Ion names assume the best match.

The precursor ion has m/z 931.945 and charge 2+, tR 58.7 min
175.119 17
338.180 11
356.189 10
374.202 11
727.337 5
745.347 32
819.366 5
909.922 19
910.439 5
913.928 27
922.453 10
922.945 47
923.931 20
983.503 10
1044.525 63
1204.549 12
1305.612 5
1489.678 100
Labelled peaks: 1489.678 -> y14+, 1044.525 -> y10+, 922.945 -> prec-H2O++, 745.347 -> y14++, 175.119 -> y1+, 1204.549 -> y11+, 374.202 -> b4+, 356.189 -> b4-H2O+, 819.366 -> b8+, 1305.612 -> y12+
Suggested sequence: KGSTPSTC(cam)PTC(cam)GGIGQVR
Chance of being right: 90%
Elemental formula: C74H127N25O27S2
Theoretical neutral mass: 1861.8775 Da
Explained intensity: 74%
Backbone bonds with an ion: 5 of 17
From protein: Chaperone protein DnaJ (dnaJ, Q88DU3)
Residues: 157-174
Organism: Pseudomonas putida
Neutral mass: 1861.875 Da
Residues the ladder does not order: K1-T4, P5-S6, P9-V17

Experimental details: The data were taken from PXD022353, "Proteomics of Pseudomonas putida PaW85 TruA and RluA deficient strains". Taxon: Pseudomonas putida KT2440. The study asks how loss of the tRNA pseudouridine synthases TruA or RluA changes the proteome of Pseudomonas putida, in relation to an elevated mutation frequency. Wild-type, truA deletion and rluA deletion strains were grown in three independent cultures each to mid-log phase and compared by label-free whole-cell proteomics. The sample: strain: PaW85 (KT2440 isogenic); material: whole cells; genotype: wild type; medium: M9 glucose + casamino acids; time: mid-log phase. Digestion protease: trypsin. The instrument in this experiment was LTQ Orbitrap XL.